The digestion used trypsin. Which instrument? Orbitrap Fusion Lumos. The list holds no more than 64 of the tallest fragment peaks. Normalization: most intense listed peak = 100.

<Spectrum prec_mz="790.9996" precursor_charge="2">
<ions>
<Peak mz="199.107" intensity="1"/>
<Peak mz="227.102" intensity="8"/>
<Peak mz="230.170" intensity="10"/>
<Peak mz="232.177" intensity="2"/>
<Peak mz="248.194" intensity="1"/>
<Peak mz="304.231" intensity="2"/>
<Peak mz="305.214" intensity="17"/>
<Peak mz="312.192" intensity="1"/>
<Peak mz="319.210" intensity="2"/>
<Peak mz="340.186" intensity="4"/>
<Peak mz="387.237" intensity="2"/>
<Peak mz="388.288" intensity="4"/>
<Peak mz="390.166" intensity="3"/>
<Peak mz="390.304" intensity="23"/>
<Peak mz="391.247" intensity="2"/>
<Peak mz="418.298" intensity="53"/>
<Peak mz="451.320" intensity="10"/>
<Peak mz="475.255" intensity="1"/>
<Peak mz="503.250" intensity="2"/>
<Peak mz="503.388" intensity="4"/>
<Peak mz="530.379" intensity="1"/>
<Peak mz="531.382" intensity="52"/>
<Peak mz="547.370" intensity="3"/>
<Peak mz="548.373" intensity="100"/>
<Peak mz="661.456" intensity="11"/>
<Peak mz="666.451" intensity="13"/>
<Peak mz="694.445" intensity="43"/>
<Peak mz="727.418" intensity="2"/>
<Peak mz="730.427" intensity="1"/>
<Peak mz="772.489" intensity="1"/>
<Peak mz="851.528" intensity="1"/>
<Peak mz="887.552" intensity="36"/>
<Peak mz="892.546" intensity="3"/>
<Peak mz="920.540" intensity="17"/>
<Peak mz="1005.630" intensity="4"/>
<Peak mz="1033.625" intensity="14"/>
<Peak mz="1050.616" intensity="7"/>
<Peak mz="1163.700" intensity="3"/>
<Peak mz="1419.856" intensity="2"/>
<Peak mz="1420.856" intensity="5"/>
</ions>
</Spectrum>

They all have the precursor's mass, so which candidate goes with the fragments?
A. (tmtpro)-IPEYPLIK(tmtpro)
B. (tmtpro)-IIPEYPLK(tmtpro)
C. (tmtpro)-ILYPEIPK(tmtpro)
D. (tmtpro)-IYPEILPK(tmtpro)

Choice C ((tmtpro)-ILYPEIPK(tmtpro)). A count of matched b and y ions gives 3 for A, 7 for B, 11 for C and 7 for D.

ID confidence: confident, 99%
Peak identities: 199.11 = int. PE-28 | 227.10 = int. PE | 305.21 = cleaved tag | 340.19 = int. PEI | 387.24 = y4-17^2+ | 390.17 = int. YPE | 390.30 = a1 | 418.30 = b1 | 451.32 = y1 | 503.25 = int. LYPE | 503.39 = a2 | 531.38 = b2 | 548.37 = y2 | 661.46 = y3 | 666.45 = a3 | 694.45 = b3 | 772.49 = y4-18 | 887.55 = y5 | 892.55 = a5 | 920.54 = b5 | 1005.63 = a6 | 1033.63 = b6 | 1050.62 = y6 | 1163.70 = y7